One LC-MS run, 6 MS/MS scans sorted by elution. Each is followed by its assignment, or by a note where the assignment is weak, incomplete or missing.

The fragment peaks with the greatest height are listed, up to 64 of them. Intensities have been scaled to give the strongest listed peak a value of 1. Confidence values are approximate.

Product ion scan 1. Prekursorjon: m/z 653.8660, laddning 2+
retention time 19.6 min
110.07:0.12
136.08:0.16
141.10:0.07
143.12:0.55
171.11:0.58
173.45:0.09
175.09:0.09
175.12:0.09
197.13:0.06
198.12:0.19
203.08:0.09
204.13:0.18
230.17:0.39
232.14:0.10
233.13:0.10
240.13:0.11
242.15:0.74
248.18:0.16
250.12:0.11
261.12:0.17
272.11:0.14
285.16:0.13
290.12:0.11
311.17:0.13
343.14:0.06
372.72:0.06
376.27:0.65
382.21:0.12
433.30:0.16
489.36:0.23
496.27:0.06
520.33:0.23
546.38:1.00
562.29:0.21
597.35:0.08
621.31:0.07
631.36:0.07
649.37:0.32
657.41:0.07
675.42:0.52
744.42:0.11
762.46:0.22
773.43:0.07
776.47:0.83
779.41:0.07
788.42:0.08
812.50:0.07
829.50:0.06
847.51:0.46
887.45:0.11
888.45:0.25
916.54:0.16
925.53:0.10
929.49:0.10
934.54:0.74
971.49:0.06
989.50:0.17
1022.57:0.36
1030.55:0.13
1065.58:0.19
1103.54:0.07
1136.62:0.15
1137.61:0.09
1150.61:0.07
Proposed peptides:
1. AVAMSATEGLK[TMT6plex] [0.99]
Elemental formula: C53[13C]4H100N13[15N]O18S
Protein: ATP synthase subunit beta, chloroplastic (atpB, P19366)
Location: 76-86
Ion assignments:
| m/z | ion |
|---|---|
| 143.12 | a2 |
| 171.11 | b2 |
| 175.09 | internal-AM-CO |
| 203.08 | internal-AM |
| 230.17 | whole tag |
| 242.15 | b3 |
| 272.11 | internal-AMS-H2O |
| 290.12 | internal-AMS |
| 376.27 | y1 |
| 489.36 | y2 |
| 546.38 | y3 |
| 657.41 | y4-H2O |
| 675.42 | y4 |
| 776.47 | y5 |
| 829.50 | y6-H2O |
| 847.51 | y6 |
| 916.54 | y7-H2O |
| 934.54 | y7 |
| 1065.58 | y8 |
| 1136.62 | y9 |

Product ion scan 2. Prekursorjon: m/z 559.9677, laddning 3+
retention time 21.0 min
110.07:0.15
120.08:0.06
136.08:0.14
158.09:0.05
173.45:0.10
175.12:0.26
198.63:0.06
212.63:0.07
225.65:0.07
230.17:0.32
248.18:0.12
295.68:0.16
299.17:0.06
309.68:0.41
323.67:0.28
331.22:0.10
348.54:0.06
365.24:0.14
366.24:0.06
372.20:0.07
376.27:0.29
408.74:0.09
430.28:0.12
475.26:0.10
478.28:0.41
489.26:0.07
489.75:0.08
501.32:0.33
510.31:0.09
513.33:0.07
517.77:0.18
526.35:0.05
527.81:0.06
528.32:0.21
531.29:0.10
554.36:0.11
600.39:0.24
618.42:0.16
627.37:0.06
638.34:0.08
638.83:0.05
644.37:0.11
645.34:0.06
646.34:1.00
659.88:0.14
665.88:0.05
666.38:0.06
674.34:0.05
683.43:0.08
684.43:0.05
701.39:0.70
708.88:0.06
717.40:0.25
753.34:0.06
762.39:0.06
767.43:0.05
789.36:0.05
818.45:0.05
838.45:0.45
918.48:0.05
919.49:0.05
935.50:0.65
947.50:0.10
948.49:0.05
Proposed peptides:
1. [TMT6plex]-TFQ[Ammonia-loss]GPPHGIQVER [0.75]
Ion assignments:
| m/z | ion |
|---|---|
| 110.07 | imm(H) |
| 120.08 | imm(F) |
| 158.09 | y1-NH3 |
| 175.12 | y1 |
| 230.17 | whole tag |
| 299.17 | internal-GIQ |
| 331.22 | b1 |
| 478.28 | b2 |
| 489.26 | b7++ |
| 489.75 | b7++ iso1 |
| 517.77 | b8++ |
| 531.29 | y4 |
| 638.34 | b10++ |
| 644.37 | y5 |
| 646.34 | b4 |
| 674.34 | y12++ |
| 701.39 | y6 |
| 838.45 | y7 |
| 918.48 | y8-NH3 |
| 935.50 | y8 |

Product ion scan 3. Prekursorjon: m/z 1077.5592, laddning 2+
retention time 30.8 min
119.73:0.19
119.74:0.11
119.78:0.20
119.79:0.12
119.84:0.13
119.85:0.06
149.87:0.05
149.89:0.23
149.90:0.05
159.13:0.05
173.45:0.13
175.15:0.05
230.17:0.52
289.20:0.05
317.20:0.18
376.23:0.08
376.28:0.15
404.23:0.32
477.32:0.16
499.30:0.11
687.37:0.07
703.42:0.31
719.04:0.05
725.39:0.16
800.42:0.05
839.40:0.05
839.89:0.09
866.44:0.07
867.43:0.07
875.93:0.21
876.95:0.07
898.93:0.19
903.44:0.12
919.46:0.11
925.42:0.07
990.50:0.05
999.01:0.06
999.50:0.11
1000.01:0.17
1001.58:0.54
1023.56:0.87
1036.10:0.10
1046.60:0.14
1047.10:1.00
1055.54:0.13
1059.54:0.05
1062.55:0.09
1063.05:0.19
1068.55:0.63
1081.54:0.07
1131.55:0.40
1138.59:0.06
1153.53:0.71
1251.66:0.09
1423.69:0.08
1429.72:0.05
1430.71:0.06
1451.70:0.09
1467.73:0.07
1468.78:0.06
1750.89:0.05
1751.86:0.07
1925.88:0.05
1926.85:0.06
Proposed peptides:
1. [TMT6plex]-SSPWSELDGLQPETK[TMT6plex] with a sodium ion in place of a proton (+21.982 Da) (unlocalised) [0.90]
Ion assignments:
| m/z | ion |
|---|---|
| 230.17 | whole tag |
| 289.20 | a1 |
| 317.20 | b1 |
| 376.23 | a2 |
| 376.28 | y1 |
| 404.23 | b2 |
| 477.32 | y2 |
| 687.37 | b4 |
| 725.39 | y4 |
| 867.43 | y13-NH3++ |
| 875.93 | y13++ |
| 903.44 | b6 |
| 919.46 | y14++ |
| 1023.56 | y7 |
| 1068.55 | precursor-H2O++ |
| 1131.55 | b8 |
| 1138.59 | y8 |
| 1251.66 | y9 |
| 1429.72 | b11 |
| 1430.71 | b11 iso1 |
| 1467.73 | y11 |
| 1750.89 | y13 |

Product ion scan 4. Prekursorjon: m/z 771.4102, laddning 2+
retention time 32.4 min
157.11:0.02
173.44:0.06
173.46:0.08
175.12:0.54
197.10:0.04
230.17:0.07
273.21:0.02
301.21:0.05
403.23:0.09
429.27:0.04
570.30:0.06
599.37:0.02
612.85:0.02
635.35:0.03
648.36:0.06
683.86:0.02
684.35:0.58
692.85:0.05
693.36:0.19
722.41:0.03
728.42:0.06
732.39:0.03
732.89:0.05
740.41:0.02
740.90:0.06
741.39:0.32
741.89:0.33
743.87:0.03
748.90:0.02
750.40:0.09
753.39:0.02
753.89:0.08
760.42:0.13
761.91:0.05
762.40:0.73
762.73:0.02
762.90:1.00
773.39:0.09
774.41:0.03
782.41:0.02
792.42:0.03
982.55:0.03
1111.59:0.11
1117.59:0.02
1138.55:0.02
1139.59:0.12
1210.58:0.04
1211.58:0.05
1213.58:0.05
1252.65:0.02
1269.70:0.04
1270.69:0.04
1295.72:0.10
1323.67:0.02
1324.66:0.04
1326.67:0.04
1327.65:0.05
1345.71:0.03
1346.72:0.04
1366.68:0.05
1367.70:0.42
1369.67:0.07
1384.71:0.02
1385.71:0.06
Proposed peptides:
1. [TMT6plex]-AQLGEIFELDR and a sodium ion in place of a proton (+21.982 Da), position not fixed by the fragments [0.90]
Protein: Photosystem II CP47 reaction center protein (psbB, P56777)
Location: 424-434
Ion assignments:
| m/z | ion |
|---|---|
| 157.11 | y1-H2O |
| 175.12 | y1 |
| 230.17 | whole tag |
| 273.21 | a1 |
| 301.21 | b1 |
| 403.23 | y3 |
| 429.27 | b2 |
| 599.37 | b4 |
| 732.39 | b5-H2O |
| 750.40 | b5 |
| 762.40 | precursor-H2O++ |
| 762.90 | precursor-NH3++ |
| 774.41 | y6-H2O |
| 792.42 | y6 |
| 1111.59 | a8 |
| 1139.59 | b8 |
| 1367.70 | b10 |

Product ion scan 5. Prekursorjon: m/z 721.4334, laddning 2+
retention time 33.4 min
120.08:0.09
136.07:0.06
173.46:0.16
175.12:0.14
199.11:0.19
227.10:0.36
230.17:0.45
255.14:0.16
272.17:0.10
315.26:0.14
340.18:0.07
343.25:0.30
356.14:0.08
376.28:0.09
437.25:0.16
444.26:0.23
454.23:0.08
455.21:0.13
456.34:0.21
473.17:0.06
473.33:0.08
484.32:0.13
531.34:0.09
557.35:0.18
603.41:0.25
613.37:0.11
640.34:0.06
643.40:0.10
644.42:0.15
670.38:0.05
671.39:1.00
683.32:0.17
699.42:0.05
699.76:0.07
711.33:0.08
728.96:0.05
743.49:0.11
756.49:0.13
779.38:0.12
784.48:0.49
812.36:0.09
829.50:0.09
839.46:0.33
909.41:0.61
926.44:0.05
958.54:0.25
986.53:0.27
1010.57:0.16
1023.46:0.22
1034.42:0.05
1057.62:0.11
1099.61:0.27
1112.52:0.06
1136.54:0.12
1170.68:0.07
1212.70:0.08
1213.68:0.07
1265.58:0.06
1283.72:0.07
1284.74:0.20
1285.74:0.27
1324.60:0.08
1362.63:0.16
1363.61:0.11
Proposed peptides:
1. [TMT6plex]-LIFPEEVLPR [0.99]
Elemental formula: C66[13C]4H113N14[15N]O17
Protein: Photosystem II D2 protein (psbD, P56761)
Location: 340-349
Ion assignments:
| m/z | ion |
|---|---|
| 120.08 | imm(F) |
| 175.12 | y1 |
| 230.17 | whole tag |
| 255.14 | y2-NH3 |
| 272.17 | y2 |
| 315.26 | a1 |
| 343.25 | b1 |
| 356.14 | internal-PEE |
| 455.21 | internal-PEEV |
| 456.34 | b2 |
| 484.32 | y4 |
| 603.41 | b3 |
| 613.37 | y5 |
| 829.50 | b5 |
| 839.46 | y7 |
| 958.54 | b6 |
| 986.53 | y8 |
| 1057.62 | b7 |
| 1099.61 | y9 |

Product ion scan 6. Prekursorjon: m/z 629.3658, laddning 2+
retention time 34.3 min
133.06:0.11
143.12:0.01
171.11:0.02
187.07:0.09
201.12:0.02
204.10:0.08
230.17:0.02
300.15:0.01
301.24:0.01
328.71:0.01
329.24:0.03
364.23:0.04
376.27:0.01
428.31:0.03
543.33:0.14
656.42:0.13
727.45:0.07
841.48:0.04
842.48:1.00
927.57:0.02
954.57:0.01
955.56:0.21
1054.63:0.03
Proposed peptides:
1. [TMT6plex]-VVDLADIVAN [0.99]
Elemental formula: C53[13C]4H97N12[15N]O18
Ion assignments:
| m/z | ion |
|---|---|
| 133.06 | y1 |
| 143.12 | internal-VA-CO |
| 171.11 | internal-VA |
| 187.07 | y2-NH3 |
| 204.10 | y2 |
| 230.17 | whole tag |
| 300.15 | internal-DLA |
| 301.24 | a1 |
| 329.24 | b1 |
| 428.31 | b2 |
| 543.33 | b3 |
| 656.42 | b4 |
| 727.45 | b5 |
| 842.48 | b6 |
| 927.57 | a7 |
| 955.56 | b7 |
| 1054.63 | b8 |

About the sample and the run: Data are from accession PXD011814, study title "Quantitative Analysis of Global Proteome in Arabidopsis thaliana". The sample was prepared from Arabidopsis thaliana. Liquid nitrogen grinding, urea lysis, TCA precipitation, trypsin digestion, TMT 6-plex labelling, high pH RP-HPLC into 18 fractions, nanoLC-MS/MS on Q Exactive with EASY-nLC 1000. Sample conditions: material: seedling. Cleavage enzyme: trypsin. Mass spectrometer Q Exactive, fragmentation HCD.